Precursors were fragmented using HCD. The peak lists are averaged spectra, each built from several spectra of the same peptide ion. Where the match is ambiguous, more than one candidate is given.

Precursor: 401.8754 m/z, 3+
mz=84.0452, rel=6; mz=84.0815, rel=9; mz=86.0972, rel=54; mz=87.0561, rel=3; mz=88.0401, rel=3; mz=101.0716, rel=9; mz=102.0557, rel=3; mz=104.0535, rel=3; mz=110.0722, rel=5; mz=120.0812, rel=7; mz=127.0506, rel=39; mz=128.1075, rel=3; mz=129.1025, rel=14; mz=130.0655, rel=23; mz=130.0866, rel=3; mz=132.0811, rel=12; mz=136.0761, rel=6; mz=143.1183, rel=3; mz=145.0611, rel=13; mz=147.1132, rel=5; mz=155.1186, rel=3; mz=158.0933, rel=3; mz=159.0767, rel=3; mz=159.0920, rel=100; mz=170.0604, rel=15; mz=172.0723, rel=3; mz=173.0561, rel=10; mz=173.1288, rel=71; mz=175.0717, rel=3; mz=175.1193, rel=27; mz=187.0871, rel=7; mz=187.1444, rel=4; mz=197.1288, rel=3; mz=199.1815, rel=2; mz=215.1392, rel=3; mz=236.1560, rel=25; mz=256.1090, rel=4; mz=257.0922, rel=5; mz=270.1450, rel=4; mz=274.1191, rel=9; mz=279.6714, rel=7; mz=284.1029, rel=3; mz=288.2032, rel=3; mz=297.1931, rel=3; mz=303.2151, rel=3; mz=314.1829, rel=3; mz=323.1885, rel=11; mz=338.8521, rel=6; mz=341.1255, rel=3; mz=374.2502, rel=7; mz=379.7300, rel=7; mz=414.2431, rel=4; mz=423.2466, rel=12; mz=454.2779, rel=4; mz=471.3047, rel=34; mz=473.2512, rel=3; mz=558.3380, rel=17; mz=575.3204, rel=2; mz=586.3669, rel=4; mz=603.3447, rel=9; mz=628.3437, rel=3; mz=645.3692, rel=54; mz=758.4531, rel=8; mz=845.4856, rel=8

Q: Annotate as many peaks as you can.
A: y1 +R 175.1193 | y2 +K 303.2151 | y3 +A 374.2502 | y4 +P 471.3047 | y4^2+ 236.1560 | y5 +S 558.3380 | y5^2+ 279.6714 | y6 +S 645.3692 | y6^2+ 323.1885 | y7 +L 758.4531 | y7^2+ 379.7300 | y8 +S 845.4856 | y8^2+ 423.2466 | b2 +GD 173.0561 | y1-17 158.0933 | y4-17 454.2779 | y6-17 628.3437 | y6-18^2+ 314.1829 | y8-18^2+ 414.2431 | b3-18 341.1255 | a2 145.0611 | SS internal 175.0717 | WS-18 internal 256.1090 | WS internal 274.1191 | PAK internal 297.1931 | Imm-K-17 84.0815 | Imm-L/I 86.0972 | Imm-D 88.0401 | Imm-W 159.0920

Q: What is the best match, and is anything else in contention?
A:
#1 GDWSLSSPAKR	0.99

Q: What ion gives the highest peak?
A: m/z 159.0920 = Imm-W; the immonium ion of tryptophan.

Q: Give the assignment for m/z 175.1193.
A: The ion at m/z 175.1193 is y1, corresponding to the last residue (R), charge 1+.

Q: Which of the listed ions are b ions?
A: b2.